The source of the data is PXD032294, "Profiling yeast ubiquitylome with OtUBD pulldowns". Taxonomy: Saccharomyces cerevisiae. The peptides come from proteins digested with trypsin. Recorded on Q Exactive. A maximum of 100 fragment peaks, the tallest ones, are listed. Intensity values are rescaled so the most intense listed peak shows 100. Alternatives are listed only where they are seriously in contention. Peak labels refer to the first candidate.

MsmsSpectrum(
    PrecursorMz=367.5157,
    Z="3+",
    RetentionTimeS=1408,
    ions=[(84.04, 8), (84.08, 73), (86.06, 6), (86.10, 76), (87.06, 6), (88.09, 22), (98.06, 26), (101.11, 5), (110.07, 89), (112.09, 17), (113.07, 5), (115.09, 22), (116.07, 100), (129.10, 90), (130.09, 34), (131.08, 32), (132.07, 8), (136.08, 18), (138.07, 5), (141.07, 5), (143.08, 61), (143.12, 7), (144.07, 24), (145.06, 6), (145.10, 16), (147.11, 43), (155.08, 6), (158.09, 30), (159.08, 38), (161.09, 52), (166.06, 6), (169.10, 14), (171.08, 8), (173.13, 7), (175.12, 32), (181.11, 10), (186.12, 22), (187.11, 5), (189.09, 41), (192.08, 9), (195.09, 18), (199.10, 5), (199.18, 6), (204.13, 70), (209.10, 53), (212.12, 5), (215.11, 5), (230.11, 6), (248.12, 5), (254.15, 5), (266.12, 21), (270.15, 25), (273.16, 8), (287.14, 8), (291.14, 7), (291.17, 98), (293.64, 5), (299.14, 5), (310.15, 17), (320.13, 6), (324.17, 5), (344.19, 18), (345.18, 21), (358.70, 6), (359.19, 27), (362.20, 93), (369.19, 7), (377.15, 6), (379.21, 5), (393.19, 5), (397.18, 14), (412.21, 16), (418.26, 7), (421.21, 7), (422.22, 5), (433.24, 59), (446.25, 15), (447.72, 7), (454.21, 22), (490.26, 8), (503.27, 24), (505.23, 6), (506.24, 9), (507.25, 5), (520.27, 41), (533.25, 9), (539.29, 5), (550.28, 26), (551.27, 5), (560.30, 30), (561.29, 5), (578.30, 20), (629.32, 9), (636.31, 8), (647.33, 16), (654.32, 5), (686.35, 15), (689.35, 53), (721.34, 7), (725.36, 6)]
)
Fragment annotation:
| m/z | ion |
|---|---|
| 129.10 | y1-H2O |
| 86.10 | immonium L/I |
| 84.08 | immonium K-NH3 |
| 147.11 | y1 |
| 130.09 | y1-NH3 |
| 131.08 | y2++ |
| 560.30 | y5 |
| 454.21 | b4 |
| 647.33 | y6 |
| 629.32 | y6-H2O |
| 84.04 | immonium Q-NH3 |
| 87.06 | a1 |
| 725.36 | b7 |
| 101.11 | immonium K |
| 324.17 | y6++ |
Best match: NNPQSAIDNK
How sure: 0.90
Competing matches: none
Modified residues: none; Share of listed intensity explained: 22%; Bond coverage: 5 of 9; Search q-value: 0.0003; Protein: Pre-mRNA-splicing factor CEF1 (CEF1, Q03654); Species: Saccharomyces cerevisiae; Order not fixed by the main ion series: N1-Q4, A6-I7